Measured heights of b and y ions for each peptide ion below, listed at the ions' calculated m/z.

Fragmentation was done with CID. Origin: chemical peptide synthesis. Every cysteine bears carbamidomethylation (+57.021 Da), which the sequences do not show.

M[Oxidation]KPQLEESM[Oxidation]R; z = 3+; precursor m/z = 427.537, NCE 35
175.119 35 y1
205.097 22 y3^2+
251.128 36 b4^2+
269.618 30 y4^2+
276.138 111 b2
307.670 363 b5^2+
322.154 64 y2
334.139 93 y5^2+
372.191 647 b6^2+
409.186 392 y3
436.713 138 b7^2+
454.711 10 y7^2+
480.229 53 b8^2+
501.249 182 b4
503.237 267 y8^2+
538.229 999 y4
553.746 18 b9^2+
567.285 92 y9^2+
614.333 184 b5
667.272 310 y5
743.376 69 b6
780.356 36 y6
872.418 9 b7
908.414 1 y7
959.450 1 b8

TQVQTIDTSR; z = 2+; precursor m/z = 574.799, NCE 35
175.119 9 y1
230.114 524 b2
262.151 30 y2
296.158 1 y5^2+
329.182 236 b3
346.682 13 y6^2+
363.199 88 y3
410.712 3 y7^2+
457.241 95 b4
460.246 42 y8^2+
478.226 321 y4
524.275 34 y9^2+
558.288 132 b5
591.310 171 y5
671.372 83 b6
692.357 415 y6
786.399 41 b7
820.416 570 y7
887.447 13 b8
919.484 999 y8
974.479 7 b9
1047.543 2 y9

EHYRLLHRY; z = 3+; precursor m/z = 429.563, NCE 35
134.058 1 b2^2+
182.081 54 y1
238.124 89 y3^2+
267.109 71 b2
293.640 4 b4^2+
294.666 27 y4^2+
338.182 85 y2
350.182 28 b5^2+
351.208 144 y5^2+
406.724 71 b6^2+
429.259 56 y6^2+
430.172 6 b3
475.241 833 y3
475.254 833 b7^2+
510.791 999 y7^2+
553.304 252 b8^2+
579.320 84 y8^2+
588.325 123 y4
699.357 16 b5
701.409 30 y5
812.441 3 b6

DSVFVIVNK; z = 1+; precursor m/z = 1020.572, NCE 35
302.135 72 b3
360.224 419 y3
449.203 378 b4
473.308 596 y4
548.271 957 b5
572.377 254 y5
661.356 999 b6
719.445 363 y6
760.424 292 b7
818.513 90 y7
874.467 74 b8
905.545 548 y8

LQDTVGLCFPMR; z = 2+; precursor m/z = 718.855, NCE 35
242.150 88 b2
306.159 16 y2
357.177 76 b3
403.212 235 y3
412.201 24 y6^2+
458.225 67 b4
490.246 119 y8^2+
550.281 282 y4
557.293 225 b5
598.284 87 y10^2+
614.314 62 b6
662.313 154 y11^2+
710.311 910 y5
727.398 68 b7
823.395 107 y6
880.417 999 y7
887.429 81 b8
979.485 231 y8
1034.498 104 b9
1080.533 139 y9
1131.550 39 b10
1195.560 394 y10
1262.591 74 b11
1323.618 20 y11

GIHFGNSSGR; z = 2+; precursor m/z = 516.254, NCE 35
171.113 4 b2
175.119 8 y1
232.140 7 y2
308.172 231 b3
319.172 15 y3
357.172 4 b7^2+
362.672 3 y7^2+
406.204 29 y4
429.199 4 b9^2+
431.202 999 y8^2+
455.240 135 b4
487.744 23 y9^2+
520.247 5 y5
577.269 410 y6
626.305 20 b6
713.337 10 b7
724.337 501 y7
800.369 8 b8
857.390 8 b9
861.396 51 y8

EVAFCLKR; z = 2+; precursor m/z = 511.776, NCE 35
175.119 142 y1
229.118 115 b2
288.668 58 y4^2+
300.155 56 b3
303.214 116 y2
362.202 159 y5^2+
397.721 999 y6^2+
416.298 170 y3
424.720 12 b7^2+
447.224 293 b4
447.255 293 y7^2+
576.329 521 y4
607.254 21 b5
720.339 45 b6
723.397 455 y5
794.434 701 y6
848.433 47 b7
893.503 15 y7

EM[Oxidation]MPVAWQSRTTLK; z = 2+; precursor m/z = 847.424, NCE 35
260.197 70 y2
277.085 135 b2
361.245 56 y3
408.126 118 b3
417.246 17 y7^2+
462.292 72 y4
505.179 67 b4
510.285 44 y8^2+
595.338 101 y10^2+
604.247 99 b5
616.781 84 b10^2+
618.393 183 y5
643.864 999 y11^2+
667.305 111 b11^2+
675.284 116 b6
705.425 375 y6
709.385 805 y12^2+
717.829 131 b12^2+
774.371 253 b13^2+
782.902 441 y13^2+
833.484 470 y7
861.363 70 b7
989.422 73 b8
1019.563 614 y8
1076.454 48 b9
1090.600 531 y9
1189.669 100 y10
1232.555 79 b10
1286.722 653 y11
1333.603 116 b11
1417.762 122 y12
1434.650 152 b12
1547.734 204 b13
1564.797 6 y13

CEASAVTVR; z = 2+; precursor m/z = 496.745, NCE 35
175.119 93 y1
273.174 50 y5^2+
274.187 66 y2
290.081 398 b2
316.690 26 y6^2+
352.208 7 y7^2+
361.118 456 b3
375.235 468 y3
448.150 363 b4
474.303 461 y4
519.187 135 b5
545.341 322 y5
618.255 74 b6
632.373 619 y6
703.410 999 y7
719.303 35 b7
818.371 22 b8
832.452 31 y8

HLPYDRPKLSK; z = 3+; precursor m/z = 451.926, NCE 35
147.113 13 y1
174.118 1 y3^2+
234.145 49 y2
251.150 679 b2
256.137 2 b4^2+
347.229 18 y3
348.203 4 b3
364.742 88 y6^2+
391.701 44 b6^2+
422.256 9 y7^2+
440.227 370 b7^2+
475.324 2 y4
503.788 12 y8^2+
504.275 17 b8^2+
511.266 4 b4
552.314 999 y9^2+
560.817 37 b9^2+
572.377 23 y5
604.333 65 b10^2+
608.856 270 y10^2+
626.293 53 b5
728.478 20 y6
782.394 2 b6
843.505 9 y7
879.447 1 b7
1006.568 5 y8
1007.542 3 b8
1103.621 1 y9

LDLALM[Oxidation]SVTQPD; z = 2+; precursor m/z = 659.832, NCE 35
229.118 3 b2
231.098 407 y2
342.202 34 b3
359.156 40 y3
413.239 121 b4
460.204 98 y4
526.324 574 b5
559.272 72 y5
646.304 223 y6
673.359 185 b6
760.391 41 b7
793.340 82 y7
859.459 193 b8
906.424 43 y8
960.507 67 b9
977.461 29 y9
1088.566 999 b10
1090.545 39 y10
1185.618 5 b11
1205.572 2 y11

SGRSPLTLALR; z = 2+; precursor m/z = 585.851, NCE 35
175.119 292 y1
243.127 84 b5^2+
287.190 43 y5^2+
288.203 160 y2
301.162 264 b3
350.193 44 b7^2+
359.240 152 y3
388.194 184 b4
392.258 22 y7^2+
442.253 836 b9^2+
472.324 305 y4
485.247 170 b5
513.825 402 y9^2+
542.335 588 y10^2+
573.372 999 y5
598.331 154 b6
686.456 180 y6
699.378 506 b7
783.509 689 y7
812.462 214 b8
870.541 588 y8
883.500 286 b9
996.584 442 b10
1026.642 3 y9
1083.663 3 y10